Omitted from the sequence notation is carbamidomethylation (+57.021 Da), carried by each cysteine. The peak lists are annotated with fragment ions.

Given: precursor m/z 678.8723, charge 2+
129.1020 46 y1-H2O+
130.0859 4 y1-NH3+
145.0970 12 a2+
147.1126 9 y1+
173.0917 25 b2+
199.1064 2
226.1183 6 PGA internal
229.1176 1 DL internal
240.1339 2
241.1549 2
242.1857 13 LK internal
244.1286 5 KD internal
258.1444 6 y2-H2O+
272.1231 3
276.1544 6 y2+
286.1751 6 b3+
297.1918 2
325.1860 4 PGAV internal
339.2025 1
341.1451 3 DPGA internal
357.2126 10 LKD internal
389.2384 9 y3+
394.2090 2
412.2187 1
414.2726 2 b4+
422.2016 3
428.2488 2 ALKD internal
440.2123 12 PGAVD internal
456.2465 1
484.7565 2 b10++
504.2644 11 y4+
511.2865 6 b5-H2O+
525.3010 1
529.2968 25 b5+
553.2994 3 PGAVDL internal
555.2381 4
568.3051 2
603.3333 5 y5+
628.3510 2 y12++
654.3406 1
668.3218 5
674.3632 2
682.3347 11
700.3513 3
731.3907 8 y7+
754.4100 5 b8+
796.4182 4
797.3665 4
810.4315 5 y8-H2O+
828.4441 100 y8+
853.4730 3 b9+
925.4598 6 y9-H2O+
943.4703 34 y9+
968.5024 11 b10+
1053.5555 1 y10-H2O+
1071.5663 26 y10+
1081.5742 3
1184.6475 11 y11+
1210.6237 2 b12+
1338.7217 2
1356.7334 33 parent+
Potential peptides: {"TALKDPGAVDLEK": 0.99}
PTMs: none
Molecular formula: C59H101N15O21
Calculated monoisotopic mass: 1355.7296 Da
Error: +0.3 ppm
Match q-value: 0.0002
Order not shown by the fragments: G7-A8

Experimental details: enzyme=trypsin. Spectrometer: Orbitrap Fusion Lumos.